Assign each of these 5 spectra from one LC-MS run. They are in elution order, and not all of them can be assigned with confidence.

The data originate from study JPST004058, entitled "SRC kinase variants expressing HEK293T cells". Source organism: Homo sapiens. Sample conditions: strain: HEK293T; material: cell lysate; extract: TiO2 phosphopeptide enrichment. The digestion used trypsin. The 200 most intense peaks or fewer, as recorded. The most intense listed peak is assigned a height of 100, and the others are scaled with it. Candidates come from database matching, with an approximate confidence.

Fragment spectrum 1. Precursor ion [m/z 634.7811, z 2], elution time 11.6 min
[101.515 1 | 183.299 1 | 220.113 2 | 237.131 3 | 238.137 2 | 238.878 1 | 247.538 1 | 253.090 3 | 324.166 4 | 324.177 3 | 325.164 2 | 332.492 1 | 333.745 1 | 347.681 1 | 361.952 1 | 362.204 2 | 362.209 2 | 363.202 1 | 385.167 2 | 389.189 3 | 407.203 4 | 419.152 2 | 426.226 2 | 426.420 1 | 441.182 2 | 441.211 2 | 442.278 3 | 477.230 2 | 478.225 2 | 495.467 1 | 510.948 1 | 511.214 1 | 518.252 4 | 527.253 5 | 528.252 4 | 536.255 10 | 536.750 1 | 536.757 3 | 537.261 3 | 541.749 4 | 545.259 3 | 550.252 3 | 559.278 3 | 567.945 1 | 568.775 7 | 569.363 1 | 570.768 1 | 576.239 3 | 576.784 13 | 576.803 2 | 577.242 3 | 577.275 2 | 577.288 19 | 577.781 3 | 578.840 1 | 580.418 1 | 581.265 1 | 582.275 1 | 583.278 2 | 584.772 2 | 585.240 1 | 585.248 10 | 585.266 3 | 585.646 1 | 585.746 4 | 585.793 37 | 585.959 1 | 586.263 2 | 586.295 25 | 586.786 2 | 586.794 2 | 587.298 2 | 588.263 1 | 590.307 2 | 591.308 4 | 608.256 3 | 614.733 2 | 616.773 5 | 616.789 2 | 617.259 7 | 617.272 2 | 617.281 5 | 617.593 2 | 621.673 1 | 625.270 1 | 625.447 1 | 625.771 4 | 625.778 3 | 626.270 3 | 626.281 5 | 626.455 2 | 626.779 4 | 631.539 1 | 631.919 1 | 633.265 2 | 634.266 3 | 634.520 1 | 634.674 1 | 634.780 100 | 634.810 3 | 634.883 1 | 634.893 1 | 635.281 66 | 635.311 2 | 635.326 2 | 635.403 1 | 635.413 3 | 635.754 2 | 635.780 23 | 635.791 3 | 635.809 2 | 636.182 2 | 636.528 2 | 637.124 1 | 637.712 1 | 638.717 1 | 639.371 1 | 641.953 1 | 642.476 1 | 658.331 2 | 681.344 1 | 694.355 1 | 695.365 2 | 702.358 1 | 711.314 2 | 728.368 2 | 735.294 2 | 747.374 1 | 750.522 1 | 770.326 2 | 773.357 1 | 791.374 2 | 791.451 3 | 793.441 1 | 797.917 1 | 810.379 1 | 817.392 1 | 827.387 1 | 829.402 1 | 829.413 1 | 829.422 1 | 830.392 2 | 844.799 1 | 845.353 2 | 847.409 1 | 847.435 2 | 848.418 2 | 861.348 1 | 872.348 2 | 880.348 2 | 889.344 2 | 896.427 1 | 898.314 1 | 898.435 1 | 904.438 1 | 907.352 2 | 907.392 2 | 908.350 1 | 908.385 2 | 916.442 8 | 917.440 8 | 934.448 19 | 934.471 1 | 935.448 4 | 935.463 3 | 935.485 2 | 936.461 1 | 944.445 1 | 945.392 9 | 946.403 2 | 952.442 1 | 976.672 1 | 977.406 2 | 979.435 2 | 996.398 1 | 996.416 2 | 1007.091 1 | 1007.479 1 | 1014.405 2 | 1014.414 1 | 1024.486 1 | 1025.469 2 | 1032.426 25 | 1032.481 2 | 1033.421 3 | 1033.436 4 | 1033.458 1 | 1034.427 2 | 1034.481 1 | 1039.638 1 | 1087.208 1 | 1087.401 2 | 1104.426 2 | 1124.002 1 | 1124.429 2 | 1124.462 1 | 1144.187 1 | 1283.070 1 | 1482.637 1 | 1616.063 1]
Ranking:
* VHSTS(ph)SLDSQK	tentative, 40%
* VHSTSS(ph)LDSQK	speculative, 35%
* VHST(ph)SSLDSQK	speculative, 20%
What each peak is under the best match:
237.131: b2
324.166: b3
347.681: b7-H3PO4++
362.204: y3
407.203: b4-H2O
477.230: y4
536.255: y10-H3PO4++
536.757: y10-H3PO4++ isotope
537.261: y10-H3PO4++ 2nd isotope
576.239: y10-H2O++
581.265: b6-H3PO4
585.248: y10++
585.746: y10++ isotope
585.793: parent-H3PO4++
586.295: parent-H3PO4++ isotope
586.794: parent-H3PO4++ 2nd isotope
587.298: parent-H3PO4++ 3rd isotope
590.307: y5
625.771: parent-H2O++
626.270: parent-H2O++ isotope
634.780: parent++
694.355: b7-H3PO4
847.409: y8-H3PO4
889.344: b8-H2O
907.352: b8
908.350: b8 isotope
934.448: y9-H3PO4
935.448: y9-H3PO4 isotope
945.392: y8
946.403: y8 isotope
1014.405: y9-H2O
1024.486: b10-H3PO4
1032.426: y9
1033.421: y9 isotope
1033.436: y9 isotope
1034.427: y9 2nd isotope
1104.426: b10-H2O

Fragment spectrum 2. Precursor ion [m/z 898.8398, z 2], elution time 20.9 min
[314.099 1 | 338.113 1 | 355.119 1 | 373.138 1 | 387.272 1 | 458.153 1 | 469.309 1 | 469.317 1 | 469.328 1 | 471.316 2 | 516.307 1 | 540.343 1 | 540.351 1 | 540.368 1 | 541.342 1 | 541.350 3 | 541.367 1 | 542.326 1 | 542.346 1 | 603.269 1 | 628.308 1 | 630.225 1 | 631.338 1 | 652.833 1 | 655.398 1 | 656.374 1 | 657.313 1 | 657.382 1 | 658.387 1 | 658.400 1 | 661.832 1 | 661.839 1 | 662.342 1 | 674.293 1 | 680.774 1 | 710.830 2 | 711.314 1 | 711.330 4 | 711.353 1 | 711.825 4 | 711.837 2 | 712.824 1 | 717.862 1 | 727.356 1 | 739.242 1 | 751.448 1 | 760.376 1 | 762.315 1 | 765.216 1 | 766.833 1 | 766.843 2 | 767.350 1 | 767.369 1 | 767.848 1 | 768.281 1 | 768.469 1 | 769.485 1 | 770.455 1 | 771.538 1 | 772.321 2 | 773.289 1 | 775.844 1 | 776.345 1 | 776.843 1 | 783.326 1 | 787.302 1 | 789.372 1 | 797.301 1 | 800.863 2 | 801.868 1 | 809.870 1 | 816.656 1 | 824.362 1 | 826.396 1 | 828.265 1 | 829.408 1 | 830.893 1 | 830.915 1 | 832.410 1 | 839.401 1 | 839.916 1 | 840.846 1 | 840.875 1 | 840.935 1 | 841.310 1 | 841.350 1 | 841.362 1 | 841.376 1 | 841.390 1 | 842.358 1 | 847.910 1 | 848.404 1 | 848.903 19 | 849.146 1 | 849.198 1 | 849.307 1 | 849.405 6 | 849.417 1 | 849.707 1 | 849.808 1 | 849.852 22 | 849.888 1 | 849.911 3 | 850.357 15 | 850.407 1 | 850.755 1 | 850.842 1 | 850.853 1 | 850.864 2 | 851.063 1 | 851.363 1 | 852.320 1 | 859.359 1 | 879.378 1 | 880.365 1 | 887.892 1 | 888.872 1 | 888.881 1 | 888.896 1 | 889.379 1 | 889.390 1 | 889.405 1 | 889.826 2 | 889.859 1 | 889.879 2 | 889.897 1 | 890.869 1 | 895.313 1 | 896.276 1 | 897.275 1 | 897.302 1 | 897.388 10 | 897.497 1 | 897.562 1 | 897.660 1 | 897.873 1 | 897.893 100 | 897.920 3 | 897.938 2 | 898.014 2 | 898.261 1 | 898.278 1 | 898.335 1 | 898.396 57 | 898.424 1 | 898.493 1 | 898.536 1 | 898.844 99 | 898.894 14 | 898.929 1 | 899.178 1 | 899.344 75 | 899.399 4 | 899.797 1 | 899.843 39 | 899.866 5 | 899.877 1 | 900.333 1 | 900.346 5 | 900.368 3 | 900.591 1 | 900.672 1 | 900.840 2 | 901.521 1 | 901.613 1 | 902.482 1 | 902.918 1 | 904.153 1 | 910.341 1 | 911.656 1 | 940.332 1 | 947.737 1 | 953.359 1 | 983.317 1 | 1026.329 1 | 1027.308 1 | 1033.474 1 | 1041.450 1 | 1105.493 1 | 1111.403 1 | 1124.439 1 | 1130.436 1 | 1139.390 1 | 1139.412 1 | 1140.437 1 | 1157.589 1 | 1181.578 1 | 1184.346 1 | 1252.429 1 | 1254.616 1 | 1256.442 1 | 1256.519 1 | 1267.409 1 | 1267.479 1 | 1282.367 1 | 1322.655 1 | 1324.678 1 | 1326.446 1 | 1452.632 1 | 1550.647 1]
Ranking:
* S(ph)ESARGSDS(ph)EDEVLR	tentative, 60%
* SESARGS(ph)DS(ph)EDEVLR	speculative, 15%
* SES(ph)ARGSDS(ph)EDEVLR	speculative, 15%
What each peak is under the best match:
387.272: y3
516.307: y4
631.338: y5
760.376: y6
772.321: b8-H3PO4
829.408: y7-H3PO4
849.852: parent-H3PO4++
850.357: parent-H3PO4++ isotope
889.826: parent-H2O++
898.844: parent++
910.341: y7-NH3

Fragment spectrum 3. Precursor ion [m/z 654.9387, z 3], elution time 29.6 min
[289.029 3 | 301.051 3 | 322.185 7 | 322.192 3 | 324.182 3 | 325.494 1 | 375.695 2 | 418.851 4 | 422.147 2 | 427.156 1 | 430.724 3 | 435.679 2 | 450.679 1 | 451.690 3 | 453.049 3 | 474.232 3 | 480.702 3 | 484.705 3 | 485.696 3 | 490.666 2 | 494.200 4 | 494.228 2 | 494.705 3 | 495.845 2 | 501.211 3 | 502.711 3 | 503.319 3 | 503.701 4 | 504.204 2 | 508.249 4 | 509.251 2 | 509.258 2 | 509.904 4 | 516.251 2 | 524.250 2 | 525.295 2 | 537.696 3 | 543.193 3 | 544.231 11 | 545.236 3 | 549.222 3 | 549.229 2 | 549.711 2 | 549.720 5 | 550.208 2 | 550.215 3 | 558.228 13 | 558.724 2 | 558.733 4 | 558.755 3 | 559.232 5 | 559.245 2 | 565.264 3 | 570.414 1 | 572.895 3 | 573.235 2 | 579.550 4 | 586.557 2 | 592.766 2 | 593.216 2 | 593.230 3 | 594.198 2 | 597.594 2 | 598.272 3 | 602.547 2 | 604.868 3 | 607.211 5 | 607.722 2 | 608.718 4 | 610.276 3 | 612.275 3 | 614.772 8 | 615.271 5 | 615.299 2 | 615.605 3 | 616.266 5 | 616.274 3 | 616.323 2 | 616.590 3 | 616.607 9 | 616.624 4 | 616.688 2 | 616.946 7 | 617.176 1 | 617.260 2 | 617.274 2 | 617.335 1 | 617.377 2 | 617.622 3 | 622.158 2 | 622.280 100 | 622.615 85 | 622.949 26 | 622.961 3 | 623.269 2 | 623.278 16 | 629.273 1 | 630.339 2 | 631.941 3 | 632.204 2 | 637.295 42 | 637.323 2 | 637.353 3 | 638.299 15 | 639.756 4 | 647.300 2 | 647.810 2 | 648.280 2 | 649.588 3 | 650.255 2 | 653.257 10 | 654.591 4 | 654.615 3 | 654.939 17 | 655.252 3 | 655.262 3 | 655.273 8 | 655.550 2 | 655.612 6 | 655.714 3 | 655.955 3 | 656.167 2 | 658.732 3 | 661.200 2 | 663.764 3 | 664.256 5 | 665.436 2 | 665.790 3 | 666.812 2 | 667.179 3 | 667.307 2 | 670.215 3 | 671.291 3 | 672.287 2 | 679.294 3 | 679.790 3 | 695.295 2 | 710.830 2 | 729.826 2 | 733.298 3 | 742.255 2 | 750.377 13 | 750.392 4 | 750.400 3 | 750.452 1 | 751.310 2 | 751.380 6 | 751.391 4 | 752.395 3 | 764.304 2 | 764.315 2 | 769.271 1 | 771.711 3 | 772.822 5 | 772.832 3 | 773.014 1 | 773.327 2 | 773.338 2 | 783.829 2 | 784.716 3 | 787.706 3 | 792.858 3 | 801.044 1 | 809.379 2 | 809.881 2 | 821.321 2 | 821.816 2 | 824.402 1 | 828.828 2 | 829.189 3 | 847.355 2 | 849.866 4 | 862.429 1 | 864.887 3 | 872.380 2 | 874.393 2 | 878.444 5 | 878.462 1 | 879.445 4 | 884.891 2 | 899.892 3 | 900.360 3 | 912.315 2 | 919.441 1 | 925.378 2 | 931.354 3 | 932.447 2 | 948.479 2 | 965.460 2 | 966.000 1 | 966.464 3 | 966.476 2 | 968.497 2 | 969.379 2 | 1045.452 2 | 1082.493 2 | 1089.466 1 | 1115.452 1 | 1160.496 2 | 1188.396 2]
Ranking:
* (ac)-SGDHLHNDS(ph)QIEADFR	fair, 75%
* (ac)-S(ph)GDHLHNDSQIEADFR	speculative, 15%
What each peak is under the best match:
322.185: y2
375.695: y6++
430.724: y7-H2O++
450.679: b8-H2O++
474.232: y8-H3PO4++
494.200: b9-H3PO4++
494.705: b9-H3PO4++ isotope
508.249: y4
509.251: y4 isotope
543.193: b9++
558.228: b10-H3PO4++
558.724: b10-H3PO4++ isotope
558.733: b10-H3PO4++ isotope
559.232: b10-H3PO4++ 2nd isotope
607.211: b10++
614.772: b11-H3PO4++
615.271: b11-H3PO4++ isotope
622.280: parent-H3PO4+++
622.615: parent-H3PO4+++ isotope
622.949: parent-H3PO4+++ 2nd isotope
623.278: parent-H3PO4+++ 3rd isotope
637.295: y5
638.299: y5 isotope
654.939: parent+++
655.273: parent+++ isotope
655.612: parent+++ 2nd isotope
663.764: b11++
671.291: b6-H2O
679.294: b12-H3PO4++
679.790: b12-H3PO4++ isotope
750.377: y6
821.321: b14++
821.816: b14++ isotope
878.444: y7
879.445: y7 isotope
900.360: b8-H2O
1045.452: y8
1115.452: b10-H3PO4

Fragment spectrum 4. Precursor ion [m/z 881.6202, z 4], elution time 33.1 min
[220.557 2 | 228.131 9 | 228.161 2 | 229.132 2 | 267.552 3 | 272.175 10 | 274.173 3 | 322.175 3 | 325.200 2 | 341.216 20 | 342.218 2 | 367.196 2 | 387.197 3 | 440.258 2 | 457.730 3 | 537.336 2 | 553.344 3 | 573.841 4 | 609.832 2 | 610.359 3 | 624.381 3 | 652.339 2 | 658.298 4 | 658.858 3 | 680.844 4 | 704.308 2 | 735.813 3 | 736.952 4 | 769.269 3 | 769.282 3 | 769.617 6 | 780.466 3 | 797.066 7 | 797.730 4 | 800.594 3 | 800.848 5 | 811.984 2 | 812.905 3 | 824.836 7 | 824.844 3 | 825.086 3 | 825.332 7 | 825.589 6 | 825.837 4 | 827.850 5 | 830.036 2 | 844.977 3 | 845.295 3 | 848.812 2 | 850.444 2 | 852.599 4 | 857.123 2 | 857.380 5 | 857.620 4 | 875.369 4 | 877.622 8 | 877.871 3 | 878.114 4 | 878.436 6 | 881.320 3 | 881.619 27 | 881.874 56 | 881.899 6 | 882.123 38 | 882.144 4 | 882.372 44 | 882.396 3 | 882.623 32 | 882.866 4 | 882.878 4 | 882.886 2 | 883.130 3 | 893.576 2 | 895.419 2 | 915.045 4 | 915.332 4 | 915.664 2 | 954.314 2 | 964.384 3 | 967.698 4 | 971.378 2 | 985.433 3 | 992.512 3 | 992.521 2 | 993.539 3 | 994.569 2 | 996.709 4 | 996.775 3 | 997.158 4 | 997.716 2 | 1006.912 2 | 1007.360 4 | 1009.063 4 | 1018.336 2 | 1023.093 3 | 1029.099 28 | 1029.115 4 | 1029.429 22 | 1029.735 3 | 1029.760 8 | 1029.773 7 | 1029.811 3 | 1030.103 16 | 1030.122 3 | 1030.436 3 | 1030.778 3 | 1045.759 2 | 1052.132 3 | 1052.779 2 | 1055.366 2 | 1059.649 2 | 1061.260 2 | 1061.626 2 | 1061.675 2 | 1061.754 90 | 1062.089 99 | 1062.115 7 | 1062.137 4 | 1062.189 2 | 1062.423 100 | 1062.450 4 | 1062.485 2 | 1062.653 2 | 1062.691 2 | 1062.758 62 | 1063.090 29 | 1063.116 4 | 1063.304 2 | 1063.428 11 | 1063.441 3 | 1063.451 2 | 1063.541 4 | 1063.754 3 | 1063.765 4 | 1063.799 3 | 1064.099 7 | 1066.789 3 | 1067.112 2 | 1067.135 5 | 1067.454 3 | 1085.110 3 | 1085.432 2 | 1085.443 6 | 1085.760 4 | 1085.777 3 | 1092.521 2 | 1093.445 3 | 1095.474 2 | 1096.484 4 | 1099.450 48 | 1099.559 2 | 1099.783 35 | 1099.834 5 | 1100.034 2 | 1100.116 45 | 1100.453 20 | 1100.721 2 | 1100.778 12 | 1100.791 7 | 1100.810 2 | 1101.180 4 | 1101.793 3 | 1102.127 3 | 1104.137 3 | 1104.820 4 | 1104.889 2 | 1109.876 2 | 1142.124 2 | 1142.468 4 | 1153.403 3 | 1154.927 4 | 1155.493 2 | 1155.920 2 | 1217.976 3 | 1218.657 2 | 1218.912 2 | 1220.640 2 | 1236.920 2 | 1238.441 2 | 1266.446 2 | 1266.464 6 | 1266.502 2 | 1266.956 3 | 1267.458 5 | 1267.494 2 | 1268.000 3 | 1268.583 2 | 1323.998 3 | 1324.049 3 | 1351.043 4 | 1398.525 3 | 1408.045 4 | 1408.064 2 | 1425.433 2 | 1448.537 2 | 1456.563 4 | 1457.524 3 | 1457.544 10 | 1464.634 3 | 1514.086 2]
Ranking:
* VQIPVSRPDPEPVSDNEEDS(ph)Y(ph)DEEIHDPR	tentative, 60%
* VQIPVSRPDPEPVS(ph)DNEEDSY(ph)DEEIHDPR	speculative, 25%
* VQIPVSRPDPEPVS(ph)DNEEDS(ph)YDEEIHDPR	speculative, 5%
What each peak is under the best match:
228.131: b2
229.132: b2 isotope
272.175: y2
341.216: b3
342.218: b3 isotope
387.197: y3
440.258: internal-PVSR
537.336: b5
609.832: b11++
624.381: b6
652.339: internal-PVSRPD
769.282: y18+++
769.617: y18+++ isotope
780.466: b7
824.836: y27++++
825.086: y27++++ isotope
825.332: y27++++ 2nd isotope
825.589: y27++++ 3rd isotope
857.123: parent-H3PO4++++
857.380: parent-H3PO4++++ isotope
881.619: parent++++
881.874: parent++++ isotope
882.123: parent++++ 2nd isotope
882.372: parent++++ 3rd isotope
895.419: y7
915.332: y22+++
915.664: y22+++ isotope
954.314: y14++
1055.366: y16++
1061.754: y26+++
1062.089: y26+++ isotope
1099.450: y27+++
1099.783: y27+++ isotope
1100.116: y27+++ 2nd isotope
1100.453: y27+++ 3rd isotope
1104.889: y17++
1142.124: y28+++
1142.468: y28+++ isotope
1153.403: y18++
1218.657: b11
1266.464: y20++
1266.956: y20++ isotope
1267.458: y20++ 2nd isotope
1323.998: y21++

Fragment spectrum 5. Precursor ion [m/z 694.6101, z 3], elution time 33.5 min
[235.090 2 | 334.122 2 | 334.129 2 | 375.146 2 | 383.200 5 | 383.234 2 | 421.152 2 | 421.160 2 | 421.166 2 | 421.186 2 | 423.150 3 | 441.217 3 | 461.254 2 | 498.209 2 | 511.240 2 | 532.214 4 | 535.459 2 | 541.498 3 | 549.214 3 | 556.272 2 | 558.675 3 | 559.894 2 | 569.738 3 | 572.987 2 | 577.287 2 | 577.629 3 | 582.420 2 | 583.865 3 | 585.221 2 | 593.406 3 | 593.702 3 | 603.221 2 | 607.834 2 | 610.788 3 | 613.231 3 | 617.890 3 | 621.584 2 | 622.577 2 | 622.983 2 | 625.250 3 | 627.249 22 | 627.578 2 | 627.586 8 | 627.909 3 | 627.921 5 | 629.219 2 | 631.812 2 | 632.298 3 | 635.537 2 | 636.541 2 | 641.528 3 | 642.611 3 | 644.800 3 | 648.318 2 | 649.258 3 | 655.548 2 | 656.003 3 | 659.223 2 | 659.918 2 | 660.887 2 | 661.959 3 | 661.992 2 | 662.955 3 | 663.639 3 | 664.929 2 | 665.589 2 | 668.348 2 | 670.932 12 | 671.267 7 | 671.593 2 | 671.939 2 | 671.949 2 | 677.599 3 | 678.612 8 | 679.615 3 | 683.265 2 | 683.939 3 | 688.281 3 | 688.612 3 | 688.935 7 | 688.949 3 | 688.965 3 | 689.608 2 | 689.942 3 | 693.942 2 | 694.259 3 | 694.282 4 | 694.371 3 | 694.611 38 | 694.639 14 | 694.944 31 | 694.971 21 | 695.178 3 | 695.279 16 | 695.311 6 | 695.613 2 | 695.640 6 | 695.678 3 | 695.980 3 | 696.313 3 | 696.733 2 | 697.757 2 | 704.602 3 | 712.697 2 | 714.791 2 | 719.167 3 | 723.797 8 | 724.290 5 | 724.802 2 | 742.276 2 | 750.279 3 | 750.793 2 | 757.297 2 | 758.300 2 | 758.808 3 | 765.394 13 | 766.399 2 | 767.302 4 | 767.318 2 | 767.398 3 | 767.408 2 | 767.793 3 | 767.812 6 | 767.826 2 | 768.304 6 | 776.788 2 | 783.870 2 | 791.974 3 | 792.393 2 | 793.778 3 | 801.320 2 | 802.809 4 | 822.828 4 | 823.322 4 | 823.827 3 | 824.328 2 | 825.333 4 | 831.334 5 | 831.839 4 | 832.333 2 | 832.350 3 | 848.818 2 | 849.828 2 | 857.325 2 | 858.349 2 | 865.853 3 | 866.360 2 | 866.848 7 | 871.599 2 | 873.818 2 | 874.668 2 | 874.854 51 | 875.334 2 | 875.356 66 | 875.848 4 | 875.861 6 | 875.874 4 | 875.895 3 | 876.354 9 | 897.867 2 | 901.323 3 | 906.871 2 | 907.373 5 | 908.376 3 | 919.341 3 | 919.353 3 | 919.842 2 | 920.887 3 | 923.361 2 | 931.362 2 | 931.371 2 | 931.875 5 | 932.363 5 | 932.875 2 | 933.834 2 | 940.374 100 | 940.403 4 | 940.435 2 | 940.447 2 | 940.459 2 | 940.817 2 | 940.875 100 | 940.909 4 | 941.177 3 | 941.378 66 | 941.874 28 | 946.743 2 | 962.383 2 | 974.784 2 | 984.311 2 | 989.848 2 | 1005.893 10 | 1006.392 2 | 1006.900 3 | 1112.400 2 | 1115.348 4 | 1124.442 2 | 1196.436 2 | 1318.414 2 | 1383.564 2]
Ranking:
* AMMSQSGHEY(ph)DPINYMK	firm, 99%
What each peak is:
334.122: b3
383.200: y6++
421.152: b4
441.217: y3
549.214: b5
627.249: y15+++
627.586: y15+++ isotope
627.921: y15+++ 2nd isotope
659.223: b11++
661.959: parent-H3PO4+++
668.348: y5
670.932: y16+++
671.267: y16+++ isotope
688.935: parent-NH3+++
694.611: parent+++
694.944: parent+++ isotope
695.279: parent+++ 2nd isotope
695.613: parent+++ 3rd isotope
714.791: y11-H2O++
723.797: y11++
758.300: y12-H2O++
758.808: y12-NH3++
765.394: y6
766.399: y6 isotope
767.302: y12++
822.828: y13-NH3++
823.322: y13-NH3++ isotope
823.827: y13-NH3++ 2nd isotope
824.328: y13-NH3++ 3rd isotope
831.334: y13++
831.839: y13++ isotope
832.333: y13++ 2nd isotope
865.853: y14-H2O++
866.360: y14-H2O++ isotope
874.854: y14++
875.356: y14++ isotope
875.861: y14++ 2nd isotope
931.371: y15-H2O++
931.875: y15-NH3++
940.374: y15++
1005.893: y16++
1006.392: y16++ isotope
1006.900: y16++ 2nd isotope